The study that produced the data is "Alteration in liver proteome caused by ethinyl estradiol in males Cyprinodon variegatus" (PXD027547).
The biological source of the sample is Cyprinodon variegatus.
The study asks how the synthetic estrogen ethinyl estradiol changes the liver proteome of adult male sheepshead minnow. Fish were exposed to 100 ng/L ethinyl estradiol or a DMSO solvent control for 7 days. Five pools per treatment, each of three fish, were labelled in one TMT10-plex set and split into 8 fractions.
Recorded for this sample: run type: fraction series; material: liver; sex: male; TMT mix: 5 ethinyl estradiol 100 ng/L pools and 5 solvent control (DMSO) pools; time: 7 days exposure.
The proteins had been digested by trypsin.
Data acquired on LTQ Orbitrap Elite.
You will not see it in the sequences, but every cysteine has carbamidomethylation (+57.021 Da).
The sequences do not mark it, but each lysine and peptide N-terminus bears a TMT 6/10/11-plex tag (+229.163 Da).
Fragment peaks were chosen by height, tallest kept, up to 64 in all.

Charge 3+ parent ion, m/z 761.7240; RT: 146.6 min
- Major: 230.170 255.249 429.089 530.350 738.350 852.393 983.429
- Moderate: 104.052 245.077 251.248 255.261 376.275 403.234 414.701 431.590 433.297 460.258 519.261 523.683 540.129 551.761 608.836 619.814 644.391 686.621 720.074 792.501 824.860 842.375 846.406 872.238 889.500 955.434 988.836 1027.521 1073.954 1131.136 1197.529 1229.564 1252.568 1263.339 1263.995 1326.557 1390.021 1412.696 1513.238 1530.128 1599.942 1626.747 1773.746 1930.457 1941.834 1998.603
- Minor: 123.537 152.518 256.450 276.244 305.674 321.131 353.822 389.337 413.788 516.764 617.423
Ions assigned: 104.05: imm. M, 230.17: cleaved tag, 376.28: y1, 433.30: y2, 460.26: b2, 530.35: y3, 644.39: y4, 738.35: b4, 852.39: b5, 955.43: a6, 983.43: b6, 1197.53: b8
Likeliest peptide: TEYDNMVDELSLNPGK - firm, 99%
Modifications: only the fixed ones
Theoretical neutral mass: 2282.1506 Da
Order taken from the database: T1-E2, Y3-D4, V7-D8, E9-L12